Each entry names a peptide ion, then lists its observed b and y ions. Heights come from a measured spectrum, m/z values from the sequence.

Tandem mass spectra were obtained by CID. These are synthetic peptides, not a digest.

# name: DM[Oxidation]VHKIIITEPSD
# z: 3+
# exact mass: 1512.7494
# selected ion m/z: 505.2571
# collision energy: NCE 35
peak_mz | Relative | label
221.077 | 11 | y2
250.102 | 1 | b4++
263.070 | 9 | b2
314.150 | 5 | b5++
318.130 | 107 | y3
362.138 | 11 | b3
370.692 | 33 | b6++
427.234 | 88 | b7++
447.172 | 15 | y4
483.776 | 47 | b8++
499.197 | 13 | b4
534.299 | 34 | b9++
548.220 | 7 | y5
598.821 | 262 | b10++
626.351 | 4 | y11++
627.292 | 13 | b5
647.347 | 36 | b11++
661.304 | 6 | y6
690.863 | 999 | b12++
699.869 | 6 | y12++
740.376 | 11 | b6
774.388 | 3 | y7
853.460 | 5 | b7
887.472 | 1 | y8
966.544 | 2 | b8
1015.567 | 1 | y9
1067.592 | 1 | b9
1196.634 | 1 | b10

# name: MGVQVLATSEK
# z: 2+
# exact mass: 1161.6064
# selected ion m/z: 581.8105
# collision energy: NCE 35
peak_mz | Relative | label
189.069 | 99 | b2
268.140 | 1 | y5++
276.155 | 16 | y2
288.138 | 240 | b3
324.682 | 12 | y6++
363.187 | 185 | y3
374.216 | 1 | y7++
416.196 | 198 | b4
438.245 | 46 | y8++
464.235 | 337 | y4
487.779 | 227 | y9++
515.265 | 308 | b5
516.290 | 72 | y10++
535.272 | 548 | y5
628.349 | 214 | b6
648.356 | 999 | y6
699.386 | 150 | b7
747.425 | 766 | y7
800.433 | 75 | b8
875.483 | 802 | y8
887.466 | 12 | b9
974.552 | 83 | y9
1016.508 | 25 | b10
1031.573 | 241 | y10

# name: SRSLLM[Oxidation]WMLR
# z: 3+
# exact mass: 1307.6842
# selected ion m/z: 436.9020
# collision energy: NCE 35
peak_mz | Relative | label
166.090 | 6 | b3++
175.119 | 44 | y1
210.125 | 16 | y3++
244.140 | 19 | b2
279.174 | 54 | b5++
288.203 | 87 | y2
303.165 | 51 | y4++
331.172 | 20 | b3
352.692 | 594 | b6++
376.683 | 386 | y5++
419.243 | 999 | y3
444.257 | 55 | b4
445.731 | 63 | b7++
489.767 | 15 | y7++
511.252 | 59 | b8++
533.283 | 30 | y8++
557.341 | 172 | b5
567.794 | 67 | b9++
605.323 | 430 | y4
611.333 | 10 | y9++
704.376 | 67 | b6
752.358 | 69 | y5
890.455 | 12 | b7
1021.496 | 5 | b8

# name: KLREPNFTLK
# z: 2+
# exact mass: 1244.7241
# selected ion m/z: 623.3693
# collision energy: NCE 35
peak_mz | Relative | label
242.186 | 156 | b2
260.197 | 279 | y2
360.208 | 57 | y6++
361.245 | 235 | y3
398.287 | 375 | b3
443.251 | 348 | b7++
508.313 | 466 | y4
527.330 | 999 | b4
559.322 | 383 | y9++
624.383 | 6 | b5
719.409 | 401 | y6
738.426 | 113 | b6
848.451 | 280 | y7
885.494 | 119 | b7
986.542 | 148 | b8
1004.552 | 89 | y8
1099.626 | 174 | b9
1117.636 | 94 | y9

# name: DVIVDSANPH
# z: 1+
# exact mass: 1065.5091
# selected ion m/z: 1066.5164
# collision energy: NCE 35
peak_mz | Relative | label
328.187 | 307 | b3
367.172 | 118 | y3
427.255 | 391 | b4
438.210 | 121 | y4
525.242 | 862 | y5
542.282 | 235 | b5
629.314 | 193 | b6
640.269 | 448 | y6
700.351 | 584 | b7
739.337 | 444 | y7
814.394 | 999 | b8
852.421 | 375 | y8
911.447 | 527 | b9
951.489 | 801 | y9

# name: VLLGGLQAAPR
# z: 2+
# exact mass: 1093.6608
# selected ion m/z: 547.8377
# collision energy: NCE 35
peak_mz | Relative | label
175.119 | 39 | y1
213.160 | 228 | b2
272.172 | 719 | y2
326.244 | 115 | b3
328.198 | 2 | y6++
343.209 | 317 | y3
383.265 | 48 | b4
385.219 | 6 | y8++
414.246 | 249 | y4
440.287 | 73 | b5
441.761 | 999 | y9++
498.303 | 106 | y10++
542.305 | 185 | y5
553.371 | 13 | b6
655.389 | 63 | y6
681.429 | 154 | b7
712.410 | 195 | y7
752.466 | 273 | b8
769.432 | 558 | y8
823.504 | 750 | b9
882.516 | 479 | y9
920.556 | 11 | b10
995.600 | 7 | y10

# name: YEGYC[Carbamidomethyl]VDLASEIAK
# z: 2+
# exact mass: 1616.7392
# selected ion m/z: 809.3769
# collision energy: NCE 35
peak_mz | Relative | label
293.113 | 188 | b2
331.234 | 44 | y3
350.135 | 180 | b3
366.219 | 2 | y7++
460.277 | 52 | y4
473.266 | 3 | y9++
513.198 | 102 | b4
547.309 | 293 | y5
553.282 | 79 | y10++
618.346 | 313 | y6
634.813 | 19 | y11++
663.324 | 62 | y12++
673.229 | 65 | b5
727.845 | 62 | y13++
731.430 | 190 | y7
772.297 | 166 | b6
846.457 | 809 | y8
887.324 | 100 | b7
945.525 | 534 | y9
1000.408 | 77 | b8
1071.445 | 88 | b9
1105.556 | 999 | y10
1158.477 | 25 | b10
1268.619 | 132 | y11
1287.520 | 43 | b11
1325.641 | 723 | y12
1400.604 | 53 | b12
1454.683 | 19 | y13
1471.641 | 44 | b13

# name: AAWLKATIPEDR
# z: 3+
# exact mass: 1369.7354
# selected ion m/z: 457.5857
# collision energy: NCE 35
peak_mz | Relative | label
143.081 | 17 | b2
175.119 | 18 | y1
210.098 | 1 | y3++
258.624 | 999 | y4++
290.146 | 26 | y2
315.166 | 35 | y5++
321.192 | 2 | b6++
329.161 | 33 | b3
365.690 | 5 | y6++
371.716 | 26 | b7++
401.209 | 11 | y7++
428.258 | 391 | b8++
442.245 | 80 | b4
465.256 | 30 | y8++
476.784 | 7 | b9++
516.241 | 824 | y4
521.798 | 107 | y9++
541.306 | 4 | b10++
570.340 | 21 | b5
598.819 | 3 | b11++
614.838 | 339 | y10++
629.325 | 16 | y5
641.377 | 7 | b6
650.356 | 17 | y11++
730.373 | 3 | y6
742.425 | 128 | b7
801.410 | 2 | y7
855.509 | 262 | b8
1042.589 | 1 | y9

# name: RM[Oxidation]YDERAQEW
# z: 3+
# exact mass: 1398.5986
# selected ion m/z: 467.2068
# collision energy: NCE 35
peak_mz | Relative | label
152.576 | 1 | b2++
205.097 | 192 | y1
234.107 | 2 | b3++
291.621 | 10 | b4++
304.144 | 11 | b2
334.140 | 45 | y2
345.172 | 3 | y5++
356.142 | 12 | b5++
409.693 | 21 | y6++
434.193 | 96 | b6++
462.198 | 1 | y3
467.207 | 2 | y7++
467.207 | 2 | b3
469.711 | 4 | b7++
533.235 | 8 | y4
533.740 | 396 | b8++
582.234 | 40 | b4
598.262 | 999 | b9++
689.337 | 5 | y5
711.277 | 3 | b5
818.379 | 3 | y6
933.406 | 1 | y7
1096.469 | 1 | y8

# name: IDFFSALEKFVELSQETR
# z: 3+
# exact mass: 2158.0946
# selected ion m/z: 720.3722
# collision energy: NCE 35
peak_mz | Relative | label
203.108 | 1 | y3++
229.118 | 68 | b2
267.138 | 23 | y4++
276.167 | 164 | y2
310.654 | 39 | y5++
367.196 | 77 | y6++
376.187 | 103 | b3
405.209 | 219 | y3
431.717 | 40 | y7++
481.251 | 93 | y8++
523.255 | 58 | b4
526.277 | 52 | b9++
533.268 | 486 | y4
554.785 | 20 | y9++
599.811 | 127 | b10++
610.287 | 53 | b5
618.833 | 87 | y10++
620.300 | 999 | y5
649.345 | 178 | b11++
681.324 | 121 | b6
683.354 | 146 | y11++
733.384 | 423 | y6
739.896 | 142 | y12++
770.408 | 261 | b13++
775.415 | 264 | y13++
794.408 | 97 | b7
813.924 | 324 | b14++
818.931 | 668 | y14++
862.427 | 719 | y7
892.465 | 256 | y15++
923.451 | 102 | b8
961.495 | 133 | y8
1051.546 | 83 | b9
1108.563 | 31 | y9
1198.614 | 221 | b10
1236.658 | 2 | y10
1297.683 | 127 | b11
1365.701 | 3 | y11
1426.725 | 110 | b12
1478.785 | 1 | y12
1539.809 | 21 | b13
1626.841 | 8 | b14

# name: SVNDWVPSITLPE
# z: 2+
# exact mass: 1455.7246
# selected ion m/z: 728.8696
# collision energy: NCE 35
peak_mz | Relative | label
245.113 | 47 | y2
301.151 | 1 | b3
358.197 | 15 | y3
416.178 | 19 | b4
459.245 | 14 | y4
572.329 | 9 | y5
602.257 | 92 | b5
659.361 | 18 | y6
701.325 | 826 | b6
756.414 | 999 | y7
798.378 | 20 | b7
855.482 | 154 | y8
885.410 | 14 | b8
998.494 | 36 | b9
1041.562 | 4 | y9
1099.542 | 12 | b10
1156.589 | 3 | y10
1212.626 | 93 | b11
1270.631 | 2 | y11
1309.679 | 3 | b12